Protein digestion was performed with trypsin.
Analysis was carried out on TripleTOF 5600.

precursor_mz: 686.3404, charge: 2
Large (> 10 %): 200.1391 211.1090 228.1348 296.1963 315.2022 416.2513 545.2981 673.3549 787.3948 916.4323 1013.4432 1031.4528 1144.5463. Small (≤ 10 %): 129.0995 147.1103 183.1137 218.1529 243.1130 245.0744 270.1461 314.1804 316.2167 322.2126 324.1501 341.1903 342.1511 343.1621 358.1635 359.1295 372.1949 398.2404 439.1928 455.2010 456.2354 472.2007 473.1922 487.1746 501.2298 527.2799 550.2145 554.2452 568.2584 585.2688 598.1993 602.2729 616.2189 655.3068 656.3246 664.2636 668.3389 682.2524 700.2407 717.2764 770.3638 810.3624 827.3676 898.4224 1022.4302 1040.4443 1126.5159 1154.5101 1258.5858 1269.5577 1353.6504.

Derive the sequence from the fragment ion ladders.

Given a precursor m/z of 686.3404 and a charge of 2+, the neutral mass equals 1370.666 Da.

y ladder as read from the C-terminus, with water plus a proton (19.018) as the base:
y1 147.1103: +128.0925 = K
y2 218.1529: +71.0426 = A
y3 315.2022: +97.0493 = P
y4 416.2513: +101.0491 = T
y5 545.2981: +129.0468 = E
y6 673.3549: +128.0568 = Q
y7 787.3948: +114.0399 = N
y8 916.4323: +129.0375 = E
y9 1031.4528: +115.0205 = D
y10 1144.5463: +113.0935 = L/I
y11 1258.5858: +114.0395 = N
From the final y ion to the full peptide (MH+): 113.09 = L/I

The sequence assigned to this spectrum is LNIDENQETPAK, and its computed mass is 1370.668 Da. Telling L from I takes more than these masses.

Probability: 0.99
Ions assigned: {"y9": 1031.4528, "b2": 228.1348, "y10": 1144.5463, "y3": 315.2022, "y8": 916.4323, "y4": 416.2513, "y7": 787.3948, "y9-H2O": 1013.4432, "y6": 673.3549, "b2-NH3": 211.1090, "a2": 200.1391, "y5": 545.2981, "y11": 1258.5858, "y8-H2O": 898.4224, "b9-NH3": 1040.4443, "y10-H2O": 1126.5159, "y6-NH3": 656.3246, "b5-NH3": 568.2584, "y4-H2O": 398.2404, "int DE": 245.0744, "y5-H2O": 527.2799, "y7-NH3": 770.3638, "b10": 1154.5101, "y2": 218.1529, "int NID": 343.1621, "int TPA": 270.1461, "y1": 147.1103, "int NIDE": 472.2007, "b7-NH3": 810.3624, "int DENQ": 487.1746}